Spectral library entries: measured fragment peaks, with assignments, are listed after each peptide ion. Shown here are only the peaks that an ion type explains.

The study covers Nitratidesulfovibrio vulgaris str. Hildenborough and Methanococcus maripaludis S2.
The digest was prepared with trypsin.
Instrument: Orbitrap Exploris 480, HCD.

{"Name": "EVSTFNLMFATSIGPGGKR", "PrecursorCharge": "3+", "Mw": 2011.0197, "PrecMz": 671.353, "mass_to_charge": [102.056, 104.053, 120.081, 175.120, 201.124, 229.119, 262.120, 363.167, 514.318, 545.805, 571.335, 611.327, 667.869, 684.422, 724.891, 771.449, 798.424, 872.502, 892.470, 943.534, 1090.605, 1221.641], "rel": [195, 224, 783, 224, 999, 156, 161, 204, 270, 171, 746, 236, 194, 204, 244, 328, 273, 433, 391, 527, 647, 392], "annotation": ["a1", "M immonium", "F immonium", "y1", "a2", "b2", "FN internal", "TFN internal", "y5", "y11²⁺", "y6", "y12²⁺", "y13²⁺", "y7", "y14²⁺", "y8", "y15²⁺", "y9", "y17²⁺", "y10", "y11", "y12"]}
Confidence: 0.99

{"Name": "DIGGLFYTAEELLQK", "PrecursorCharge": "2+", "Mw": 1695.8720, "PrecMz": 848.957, "mass_to_charge": [120.081, 129.103, 136.076, 147.113, 201.124, 228.136, 229.119, 275.173, 286.142, 343.163, 388.256, 428.254, 456.245, 501.342, 603.316, 759.435, 830.465, 931.514, 1094.578, 1241.647, 1354.744, 1468.775], "rel": [287, 300, 149, 111, 693, 198, 234, 114, 134, 839, 192, 344, 275, 162, 129, 195, 332, 813, 999, 987, 105, 236], "annotation": ["F immonium", "y1-H2O", "Y immonium", "y1", "a2", "IGG internal", "b2", "y2", "b3", "b4", "y3", "a5", "b5", "y4", "b6", "y6", "y7", "y8", "y9", "y10", "y11", "y13"]}
Confidence: 0.90